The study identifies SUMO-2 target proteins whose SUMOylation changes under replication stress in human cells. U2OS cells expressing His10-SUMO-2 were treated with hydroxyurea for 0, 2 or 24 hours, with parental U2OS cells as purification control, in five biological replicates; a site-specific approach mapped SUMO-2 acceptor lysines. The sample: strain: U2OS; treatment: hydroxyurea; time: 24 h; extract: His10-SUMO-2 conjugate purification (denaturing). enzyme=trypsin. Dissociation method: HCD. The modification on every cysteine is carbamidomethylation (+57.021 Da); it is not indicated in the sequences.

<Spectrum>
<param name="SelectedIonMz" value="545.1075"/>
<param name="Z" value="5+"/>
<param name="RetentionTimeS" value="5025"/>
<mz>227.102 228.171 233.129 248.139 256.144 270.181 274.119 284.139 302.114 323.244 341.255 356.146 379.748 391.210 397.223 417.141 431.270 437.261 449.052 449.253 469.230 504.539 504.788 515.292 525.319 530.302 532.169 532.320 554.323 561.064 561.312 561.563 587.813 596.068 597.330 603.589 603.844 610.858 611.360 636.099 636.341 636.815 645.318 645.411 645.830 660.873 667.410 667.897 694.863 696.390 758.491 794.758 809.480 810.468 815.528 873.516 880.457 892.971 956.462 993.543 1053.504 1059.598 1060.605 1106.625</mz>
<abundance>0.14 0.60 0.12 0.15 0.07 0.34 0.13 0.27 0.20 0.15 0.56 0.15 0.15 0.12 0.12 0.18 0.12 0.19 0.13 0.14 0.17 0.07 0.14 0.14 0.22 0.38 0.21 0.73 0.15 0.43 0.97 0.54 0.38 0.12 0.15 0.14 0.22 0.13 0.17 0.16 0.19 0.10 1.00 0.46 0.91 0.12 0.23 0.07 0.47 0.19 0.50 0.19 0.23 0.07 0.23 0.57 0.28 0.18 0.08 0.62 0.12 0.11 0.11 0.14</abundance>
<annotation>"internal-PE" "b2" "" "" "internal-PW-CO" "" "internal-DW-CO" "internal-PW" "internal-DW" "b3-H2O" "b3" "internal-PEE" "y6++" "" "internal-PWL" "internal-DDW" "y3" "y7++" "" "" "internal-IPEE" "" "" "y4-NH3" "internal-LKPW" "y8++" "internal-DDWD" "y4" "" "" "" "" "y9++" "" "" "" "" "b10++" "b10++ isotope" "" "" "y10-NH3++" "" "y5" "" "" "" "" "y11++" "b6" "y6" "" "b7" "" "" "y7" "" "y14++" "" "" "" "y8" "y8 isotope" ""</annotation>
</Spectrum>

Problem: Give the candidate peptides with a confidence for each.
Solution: VKIPEELKPWLVDDWDLITRQK
Reliability: very high
Alternatives: n/a

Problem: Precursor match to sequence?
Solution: The m/z calculates to 545.1053, so the error is +4.0 ppm.